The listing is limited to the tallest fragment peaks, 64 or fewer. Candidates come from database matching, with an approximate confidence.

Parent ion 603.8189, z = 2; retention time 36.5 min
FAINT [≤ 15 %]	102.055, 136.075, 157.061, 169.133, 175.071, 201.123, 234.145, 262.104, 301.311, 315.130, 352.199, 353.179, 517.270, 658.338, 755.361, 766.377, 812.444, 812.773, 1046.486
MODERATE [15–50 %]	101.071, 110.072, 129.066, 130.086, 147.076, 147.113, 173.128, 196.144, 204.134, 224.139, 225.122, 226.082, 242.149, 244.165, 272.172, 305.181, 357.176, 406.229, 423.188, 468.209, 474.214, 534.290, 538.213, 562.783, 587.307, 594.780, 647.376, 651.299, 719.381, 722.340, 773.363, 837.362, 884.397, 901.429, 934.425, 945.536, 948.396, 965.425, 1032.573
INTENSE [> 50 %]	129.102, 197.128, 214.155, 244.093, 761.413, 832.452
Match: SSSIANLQTASK - 99%
Calculated mass: 1205.6252 Da
Precursor mass error: -1.6 ppm
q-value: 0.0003
Source protein: DmX-like protein 2 (Dmxl2, Q8BPN8)
Protein positions: 959-970
Order taken from the database: none
What each peak is:
ion	m/z
y1	147.113
y2	234.145
y3	305.181
y4	406.229
y5	534.290
y6	647.376
y7	761.413
y8	832.452
y9	945.536
y10	1032.573
b2	175.071
b3	262.104
y1-H2O	129.102
y1-NH3	130.086
b2-H2O	157.061
b3-H2O	244.093
b4-H2O	357.176
a2	147.076
imm(Q)	101.071

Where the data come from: Sample source (organism): Mus musculus. Proteins were cut into peptides with trypsin. Acquisition: HCD on Q Exactive HF.